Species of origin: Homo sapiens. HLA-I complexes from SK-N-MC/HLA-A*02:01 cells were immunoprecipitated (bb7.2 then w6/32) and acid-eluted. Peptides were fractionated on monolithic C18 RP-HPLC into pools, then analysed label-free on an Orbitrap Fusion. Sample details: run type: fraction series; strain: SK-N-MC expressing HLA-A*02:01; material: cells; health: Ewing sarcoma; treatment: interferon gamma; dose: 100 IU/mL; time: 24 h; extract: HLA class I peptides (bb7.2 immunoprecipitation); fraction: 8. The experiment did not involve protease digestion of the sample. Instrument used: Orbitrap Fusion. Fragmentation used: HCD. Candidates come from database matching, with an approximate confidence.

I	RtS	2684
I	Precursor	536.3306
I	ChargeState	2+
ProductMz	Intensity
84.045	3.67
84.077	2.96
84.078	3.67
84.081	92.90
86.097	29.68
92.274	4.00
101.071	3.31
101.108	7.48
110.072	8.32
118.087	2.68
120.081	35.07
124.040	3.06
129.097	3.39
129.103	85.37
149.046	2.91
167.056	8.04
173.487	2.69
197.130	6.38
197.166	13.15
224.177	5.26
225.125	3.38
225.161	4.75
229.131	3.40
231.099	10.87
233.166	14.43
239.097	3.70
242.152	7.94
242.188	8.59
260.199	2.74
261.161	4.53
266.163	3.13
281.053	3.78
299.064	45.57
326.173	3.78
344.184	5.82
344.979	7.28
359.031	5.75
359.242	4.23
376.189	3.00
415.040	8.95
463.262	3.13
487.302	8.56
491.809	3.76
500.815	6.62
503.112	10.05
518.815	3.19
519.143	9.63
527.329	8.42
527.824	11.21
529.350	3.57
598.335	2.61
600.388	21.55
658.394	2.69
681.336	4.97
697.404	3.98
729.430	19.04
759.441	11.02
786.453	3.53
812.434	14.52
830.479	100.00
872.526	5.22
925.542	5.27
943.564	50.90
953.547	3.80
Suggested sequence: KLTELQLRA
Est. probability: 0.99
Chemical formula: C47H86N14O14
Mass error: +1.7 ppm
Share of listed intensity explained: 50%
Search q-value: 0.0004
Protein match: Transmembrane emp24 domain-containing protein 4 (TMED4, Q7Z7H5)
Position in protein: 152-160
Protein's organism: Homo sapiens
Measured neutral mass: 1070.647 Da
Order not shown by the fragments: L7-R8
Peak assignments: 84.045 (imm. E-H2O), 84.081 (imm. K-NH3), 86.097 (imm. L/I), 101.071 (imm. Q), 101.108 (a1), 224.177 (b2-H2O), 225.161 (b2-NH3), 229.131 (y2-NH3), 242.188 (b2), 326.173 (LTE-H2O internal), 344.184 (LTE internal), 359.242 (y3), 487.302 (y4), 491.809 (b8++), 527.329 (precursor-H2O++), 527.824 (precursor-NH3++), 600.388 (y5), 729.430 (y6), 830.479 (y7), 943.564 (y8)
Another precursor seems to contribute: FLDVNSHKI, charge 2, m/z 536.79; its peaks: 260.199 (y2), 261.161 (b2), 376.189 (b3), 598.335 (y5), 697.404 (y6), 812.434 (y7)